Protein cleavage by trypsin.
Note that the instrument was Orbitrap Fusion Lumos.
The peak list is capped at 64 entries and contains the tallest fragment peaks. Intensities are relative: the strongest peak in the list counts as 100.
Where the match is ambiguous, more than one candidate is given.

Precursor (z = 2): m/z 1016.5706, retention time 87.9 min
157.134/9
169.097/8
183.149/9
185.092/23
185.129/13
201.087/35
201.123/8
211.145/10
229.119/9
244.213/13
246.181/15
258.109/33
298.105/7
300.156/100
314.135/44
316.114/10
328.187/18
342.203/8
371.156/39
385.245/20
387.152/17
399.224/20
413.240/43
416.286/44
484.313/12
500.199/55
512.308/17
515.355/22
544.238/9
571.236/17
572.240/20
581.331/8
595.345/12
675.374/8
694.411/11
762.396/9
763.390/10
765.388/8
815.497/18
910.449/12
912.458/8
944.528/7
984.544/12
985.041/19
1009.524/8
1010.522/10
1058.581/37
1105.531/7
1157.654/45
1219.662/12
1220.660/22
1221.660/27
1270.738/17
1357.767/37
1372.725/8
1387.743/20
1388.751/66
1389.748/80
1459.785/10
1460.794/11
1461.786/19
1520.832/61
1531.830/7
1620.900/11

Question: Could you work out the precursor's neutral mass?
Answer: 2031.127 Da; that is (m/z − 1.00728) times 2.

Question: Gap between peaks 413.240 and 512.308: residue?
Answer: A residue mass of 99.068, that of valine (V), matches the observed gap of 99.068.

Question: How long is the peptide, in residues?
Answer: 19 amino acid residues.

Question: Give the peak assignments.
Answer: y2+ (246.18) | y4+ (416.29) | y5+ (515.36) | y8+ (815.50) | y10+ (1058.58) | y11+ (1157.65) | y12+ (1270.74) | y13+ (1357.77) | y14+ (1520.83) | b2+ (185.13) | b3+ (300.16) | b4+ (413.24) | b5+ (512.31) | b6+ (675.37) | a2+ (157.13) | a4+ (385.25) | a5+ (484.31) | int DLV (328.19) | int LDL (342.20)

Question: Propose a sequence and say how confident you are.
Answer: ALDLVYSLVNESNVVGLVK
Estimated confidence: firm

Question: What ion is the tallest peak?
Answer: The ion b3+ gives the peak at m/z 300.156; it corresponds to the first 3 residues (ALD), charge 1+.

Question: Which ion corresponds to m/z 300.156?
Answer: m/z 300.156 corresponds to b3+, i.e. the first 3 residues (ALD), charge 1+.

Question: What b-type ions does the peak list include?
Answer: b2, b3, b4, b5 and b6.

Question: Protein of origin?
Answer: AP-1 complex subunit gamma (EHI_196890, C4LVA7), residues 362 to 380.